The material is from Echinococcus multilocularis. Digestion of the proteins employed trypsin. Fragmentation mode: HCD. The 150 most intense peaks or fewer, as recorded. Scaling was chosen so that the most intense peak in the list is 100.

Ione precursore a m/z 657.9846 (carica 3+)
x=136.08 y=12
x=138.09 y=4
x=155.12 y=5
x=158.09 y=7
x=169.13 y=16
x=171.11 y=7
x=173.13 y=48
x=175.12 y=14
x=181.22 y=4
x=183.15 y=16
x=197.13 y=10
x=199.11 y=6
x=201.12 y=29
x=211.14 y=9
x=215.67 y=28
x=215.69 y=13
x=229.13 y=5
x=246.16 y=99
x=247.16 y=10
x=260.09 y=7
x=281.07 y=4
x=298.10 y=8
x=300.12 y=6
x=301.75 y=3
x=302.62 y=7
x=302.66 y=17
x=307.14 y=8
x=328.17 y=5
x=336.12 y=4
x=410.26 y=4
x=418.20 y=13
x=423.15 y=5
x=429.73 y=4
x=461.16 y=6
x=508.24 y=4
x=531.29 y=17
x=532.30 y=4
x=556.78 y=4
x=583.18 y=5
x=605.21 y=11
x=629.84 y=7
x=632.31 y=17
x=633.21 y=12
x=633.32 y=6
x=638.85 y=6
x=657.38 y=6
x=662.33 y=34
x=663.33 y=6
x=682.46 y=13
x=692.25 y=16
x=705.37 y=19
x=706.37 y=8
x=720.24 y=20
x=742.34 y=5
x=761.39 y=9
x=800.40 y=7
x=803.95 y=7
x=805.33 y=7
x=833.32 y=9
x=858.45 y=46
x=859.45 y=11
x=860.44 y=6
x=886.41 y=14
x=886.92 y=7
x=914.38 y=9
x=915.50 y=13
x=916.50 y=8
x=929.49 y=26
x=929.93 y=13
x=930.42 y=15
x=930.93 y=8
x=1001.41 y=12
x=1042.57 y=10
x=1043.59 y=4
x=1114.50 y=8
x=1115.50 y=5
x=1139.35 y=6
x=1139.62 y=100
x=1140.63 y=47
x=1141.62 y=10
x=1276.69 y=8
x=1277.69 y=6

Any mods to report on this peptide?
Yes. Modification list: carbamidomethylation on C6.

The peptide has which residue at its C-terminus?
Residue: arginine (R).

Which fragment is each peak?
175.12 y1 +R; 246.16 y2 +A; 418.20 y4 +GD; 531.29 y5 +L; 662.33 y6 +M; 761.39 y7 +V; 858.45 y8 +P; 429.73 y8++; 929.49 y9 +A; 1042.57 y10 +I; 1139.62 y11 +P; 1276.69 y12 +H; 638.85 y12++; 800.40 y14++ +YC[Carbamidomethyl]; 886.41 y16++ +GD; 929.93 y17++ +S; 201.12 b2 +LS; 833.32 b7; 1114.50 b10 +PIA; 158.09 y1-NH3; 229.13 y2-NH3; 629.84 y12-H2O++; 173.13 a2; 805.33 a7; 169.13 internal PV-CO; 171.11 internal LG; 183.15 internal PI-CO; 197.13 internal PV; 211.14 internal PI; 260.09 internal SGD; 298.10 internal C[Carbamidomethyl]H; 328.17 internal PVM; 336.12 internal GDY; 423.15 internal SGDY; 461.16 internal YC[Carbamidomethyl]H; 508.24 internal C[Carbamidomethyl]HPI; 136.08 Y immonium; 247.16 y2 isotope; 532.30 y5 isotope; 663.33 y6 isotope; 859.45 y8 isotope; 886.92 y16++ isotope; 1115.50 b10 isotope; 1140.63 y11 isotope; 1141.62 y11 2nd isotope; 1277.69 y12 isotope

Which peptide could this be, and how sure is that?
LSGDYC[Carbamidomethyl]HPIAPVMLGDAR, 99%

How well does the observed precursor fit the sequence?
Compared with the calculated m/z (657.9854), the error amounts to -1.2 ppm.